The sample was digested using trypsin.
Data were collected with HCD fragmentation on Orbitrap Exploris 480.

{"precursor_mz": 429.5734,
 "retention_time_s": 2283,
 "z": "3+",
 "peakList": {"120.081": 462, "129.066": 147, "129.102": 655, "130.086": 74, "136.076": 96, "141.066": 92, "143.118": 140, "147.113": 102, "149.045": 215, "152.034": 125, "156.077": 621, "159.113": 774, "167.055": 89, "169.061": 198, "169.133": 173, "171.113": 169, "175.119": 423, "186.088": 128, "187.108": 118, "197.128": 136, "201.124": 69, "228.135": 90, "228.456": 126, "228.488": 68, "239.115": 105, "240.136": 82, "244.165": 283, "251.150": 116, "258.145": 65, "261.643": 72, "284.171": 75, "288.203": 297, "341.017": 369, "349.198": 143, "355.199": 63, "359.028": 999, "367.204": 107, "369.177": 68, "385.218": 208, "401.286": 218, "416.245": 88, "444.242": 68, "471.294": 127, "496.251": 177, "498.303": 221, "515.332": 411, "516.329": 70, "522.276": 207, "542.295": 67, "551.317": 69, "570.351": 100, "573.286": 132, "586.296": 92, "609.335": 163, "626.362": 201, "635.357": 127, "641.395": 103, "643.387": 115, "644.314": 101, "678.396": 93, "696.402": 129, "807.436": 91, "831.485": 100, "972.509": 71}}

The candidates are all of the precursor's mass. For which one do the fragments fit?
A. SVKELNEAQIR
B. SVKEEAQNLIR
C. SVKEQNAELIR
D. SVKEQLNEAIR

SVKEEAQNLIR, labeled B. b and y ions matched to peaks: 5 for A, 10 for B, 6 for C and 5 for D.

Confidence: near certain
Annotation: 159.11 -> a2; 175.12 -> y1; 187.11 -> b2; 288.20 -> y2; 349.20 -> y6-NH3++; 401.29 -> y3; 444.24 -> b4; 498.30 -> y4-NH3; 515.33 -> y4; 542.30 -> y9-NH3++; 573.29 -> b5; 626.36 -> y5-NH3; 643.39 -> y5; 644.31 -> b6; 972.51 -> y8
Apparently also in the isolation window: GQDIRIPTPVIHTKH, charge 4, m/z 428.74; its peaks: 156.08 -> y1; 186.09 -> b2; 284.17 -> y2; 385.22 -> y3; 522.28 -> y4; 635.36 -> y5; 831.49 -> y7